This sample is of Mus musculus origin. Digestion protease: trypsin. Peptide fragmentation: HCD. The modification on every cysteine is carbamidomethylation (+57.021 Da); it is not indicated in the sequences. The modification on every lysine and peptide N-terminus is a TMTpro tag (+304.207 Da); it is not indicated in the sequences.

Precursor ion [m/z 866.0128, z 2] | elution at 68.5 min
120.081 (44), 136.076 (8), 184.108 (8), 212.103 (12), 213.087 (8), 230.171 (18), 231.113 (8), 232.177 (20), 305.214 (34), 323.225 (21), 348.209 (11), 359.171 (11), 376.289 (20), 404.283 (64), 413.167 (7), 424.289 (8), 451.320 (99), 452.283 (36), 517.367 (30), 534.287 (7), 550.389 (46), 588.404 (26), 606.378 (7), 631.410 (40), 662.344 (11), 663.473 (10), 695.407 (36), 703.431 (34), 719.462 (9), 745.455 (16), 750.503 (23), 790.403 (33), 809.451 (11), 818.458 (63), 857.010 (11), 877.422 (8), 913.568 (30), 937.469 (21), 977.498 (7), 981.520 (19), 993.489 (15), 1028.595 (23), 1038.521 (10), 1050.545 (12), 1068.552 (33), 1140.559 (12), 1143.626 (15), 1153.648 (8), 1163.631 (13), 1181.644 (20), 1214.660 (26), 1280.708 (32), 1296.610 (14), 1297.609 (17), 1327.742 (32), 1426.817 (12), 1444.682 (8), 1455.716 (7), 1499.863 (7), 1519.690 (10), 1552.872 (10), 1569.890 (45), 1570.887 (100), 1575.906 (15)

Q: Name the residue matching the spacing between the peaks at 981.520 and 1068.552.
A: The distance between the peaks is 87.032, which fits the residue mass of serine (S), 87.032.

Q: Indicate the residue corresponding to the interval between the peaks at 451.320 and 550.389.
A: Spacing 99.069 -> valine (V), residue mass 99.068.

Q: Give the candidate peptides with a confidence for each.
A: VLADDYSIVK
Confidence in the match: confident, 99%
Other contenders: none in contention

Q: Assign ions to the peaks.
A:
immonium Y 136.076
intact tag 305.214
a1 376.289
b1 404.283
y1 451.320
b2 517.367
y2 550.389
b3 588.404
y3 663.473
b4 703.431
y4 750.503
b5 818.458
prec-H2O^2 857.010
y5 913.568
b6 981.520
y6 1028.595
b7-H2O 1050.545
b7 1068.552
y7 1143.626
a8 1153.648
b8-H2O 1163.631
b8 1181.644
y8 1214.660
b9 1280.708
y9 1327.742